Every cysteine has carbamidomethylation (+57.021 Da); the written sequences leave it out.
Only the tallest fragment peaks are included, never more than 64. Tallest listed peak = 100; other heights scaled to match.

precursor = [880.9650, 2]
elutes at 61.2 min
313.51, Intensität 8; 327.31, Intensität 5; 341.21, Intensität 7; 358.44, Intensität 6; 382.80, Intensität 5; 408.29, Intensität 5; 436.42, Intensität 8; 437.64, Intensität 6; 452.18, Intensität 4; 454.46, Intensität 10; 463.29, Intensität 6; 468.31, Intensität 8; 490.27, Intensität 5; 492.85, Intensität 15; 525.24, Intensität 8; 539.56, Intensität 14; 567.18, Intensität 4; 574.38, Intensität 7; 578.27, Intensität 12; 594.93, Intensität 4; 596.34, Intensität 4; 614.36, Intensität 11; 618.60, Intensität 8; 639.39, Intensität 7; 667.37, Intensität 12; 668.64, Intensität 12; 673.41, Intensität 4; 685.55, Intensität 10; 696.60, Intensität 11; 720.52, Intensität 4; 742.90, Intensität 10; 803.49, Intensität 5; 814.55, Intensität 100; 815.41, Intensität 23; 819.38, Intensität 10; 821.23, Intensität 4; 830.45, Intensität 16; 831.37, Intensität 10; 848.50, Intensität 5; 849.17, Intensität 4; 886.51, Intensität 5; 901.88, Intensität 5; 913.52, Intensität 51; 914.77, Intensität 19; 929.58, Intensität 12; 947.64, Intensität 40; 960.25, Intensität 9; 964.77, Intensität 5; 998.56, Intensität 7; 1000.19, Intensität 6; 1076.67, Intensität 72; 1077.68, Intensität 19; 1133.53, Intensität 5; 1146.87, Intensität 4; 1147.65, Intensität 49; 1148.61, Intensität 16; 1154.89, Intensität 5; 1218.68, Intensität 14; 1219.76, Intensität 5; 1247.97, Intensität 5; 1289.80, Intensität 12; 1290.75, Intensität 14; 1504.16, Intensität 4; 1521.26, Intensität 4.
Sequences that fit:
* EQTLAAAYVPVM[+15.9949]LNPK - 0.99
Calculated monoisotopic mass: 1759.9179 Da
Intensity explained: 67%
Bonds covered: 9 of 15
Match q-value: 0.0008
Neutral mass: 1759.915 Da
Peak annotations: [(358.44, "y3"), (618.60, "y5"), (814.55, "y7"), (913.52, "y8"), (1076.67, "y9"), (1147.65, "y10"), (574.38, "y10++"), (1218.68, "y11"), (1289.80, "y12"), (614.36, "b6"), (685.55, "b7"), (848.50, "b8"), (947.64, "b9"), (1290.75, "b12"), (341.21, "b3-H2O"), (525.24, "b5-H2O"), (596.34, "b6-H2O"), (667.37, "b7-H2O"), (830.45, "b8-H2O"), (929.58, "b9-H2O"), (454.46, "b4-H2O or y4-NH3"), (815.41, "y7 13C"), (831.37, "b8-H2O 13C"), (1077.68, "y9 13C"), (1148.61, "y10 13C"), (1219.76, "y11 13C")]

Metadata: The sample material stems from Sus scrofa domesticus. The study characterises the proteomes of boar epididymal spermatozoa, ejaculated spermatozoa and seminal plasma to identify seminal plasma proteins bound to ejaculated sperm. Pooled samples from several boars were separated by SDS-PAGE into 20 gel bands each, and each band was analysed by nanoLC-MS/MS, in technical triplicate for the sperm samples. Experimental condition: strain: Pietrain; material: ejaculated spermatozoa; health: mature fertile; fraction: gel band 16; extract: SDS extraction, SDS-PAGE in-gel tryptic digest. Cleaved with trypsin. Setup: LTQ Orbitrap Velos, CID. The fragment scans are low resolution (about ±0.5 m/z).